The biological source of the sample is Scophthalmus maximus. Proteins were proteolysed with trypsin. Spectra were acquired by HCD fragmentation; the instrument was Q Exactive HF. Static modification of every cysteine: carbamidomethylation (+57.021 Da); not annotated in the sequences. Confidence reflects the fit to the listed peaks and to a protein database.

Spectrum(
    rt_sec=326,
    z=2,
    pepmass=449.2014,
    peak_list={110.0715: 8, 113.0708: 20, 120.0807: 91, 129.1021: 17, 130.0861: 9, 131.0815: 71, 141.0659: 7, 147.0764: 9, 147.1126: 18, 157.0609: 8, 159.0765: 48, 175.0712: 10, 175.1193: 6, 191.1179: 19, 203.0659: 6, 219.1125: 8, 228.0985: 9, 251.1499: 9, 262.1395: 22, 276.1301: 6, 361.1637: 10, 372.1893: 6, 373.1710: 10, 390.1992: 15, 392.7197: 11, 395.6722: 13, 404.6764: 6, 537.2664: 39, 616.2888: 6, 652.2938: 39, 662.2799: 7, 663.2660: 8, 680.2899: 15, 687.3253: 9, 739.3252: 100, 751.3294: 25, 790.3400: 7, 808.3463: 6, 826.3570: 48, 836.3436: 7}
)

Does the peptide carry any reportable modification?
None to report.

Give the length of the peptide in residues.
The peptide has 8 residues.

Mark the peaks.
mz,ion
147.1126,y1 +K
262.1395,y2 +D
390.1992,y3 +Q
537.2664,y4 +F
652.2938,y5 +D
739.3252,y6 +S
826.3570,y7 +S
159.0765,b2 +AS
129.1021,y1-18
130.0861,y1-17
372.1893,y3-18
373.1710,y3-17
361.1637,y6-18^2+
808.3463,y7-18
404.6764,y7-18^2+
141.0659,b2-18
228.0985,b3-18
131.0815,a2
147.0764,int SS-28
157.0609,int SS-18
175.0712,int SS
203.0659,int SD
120.0807,F immonium

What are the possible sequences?
  ASSDFQDK: 0.99

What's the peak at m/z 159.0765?
m/z 159.0765 represents b2, namely the first 2 residues (AS), charge 1+.

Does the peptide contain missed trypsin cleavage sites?
Count: 0.

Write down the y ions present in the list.
y1, y2, y3, y4, y5, y6 and y7.

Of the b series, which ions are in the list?
b2.